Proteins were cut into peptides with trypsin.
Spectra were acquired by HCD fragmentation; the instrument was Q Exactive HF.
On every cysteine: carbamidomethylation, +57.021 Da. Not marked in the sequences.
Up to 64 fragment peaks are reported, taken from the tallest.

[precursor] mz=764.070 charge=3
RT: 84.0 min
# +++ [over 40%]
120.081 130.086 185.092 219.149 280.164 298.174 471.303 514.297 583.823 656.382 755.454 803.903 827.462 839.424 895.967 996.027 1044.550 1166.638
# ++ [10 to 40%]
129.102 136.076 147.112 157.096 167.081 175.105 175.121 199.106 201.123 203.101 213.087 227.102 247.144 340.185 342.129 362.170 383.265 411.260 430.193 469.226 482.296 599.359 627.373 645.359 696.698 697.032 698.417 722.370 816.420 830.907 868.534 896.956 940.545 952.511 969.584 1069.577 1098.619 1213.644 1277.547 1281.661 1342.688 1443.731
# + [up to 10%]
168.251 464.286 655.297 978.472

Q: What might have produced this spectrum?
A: TTPSIIAYTEDETLVGQPAKR
Match probability: 0.99

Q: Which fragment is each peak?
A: 129.102 is int. VG-CO, 136.076 is immonium Y, 157.096 is int. VG, 175.105 is a2+, 175.121 is y1+, 185.092 is b2-H2O+, 199.106 is int. TP, 201.123 is int. SI, 203.101 is b2+, 280.164 is int. PSI-H2O, 298.174 is int. PSI, 411.260 is int. PSII, 471.303 is y4+, 482.296 is int. PSIIA, 599.359 is y5+, 645.359 is int. PSIIAY, 656.382 is y6+, 696.698 is y19+++, 697.032 is y19+++ isotope, 722.370 is y13++, 755.454 is y7+, 803.903 is y14++, 830.907 is y15-NH3++, 839.424 is y15++, 868.534 is y8+, 895.967 is y16++, 952.511 is y17++, 969.584 is y9+, 996.027 is y18++, 1044.550 is y19++, 1098.619 is y10+, 1213.644 is y11+, 1342.688 is y12+, 1443.731 is y13+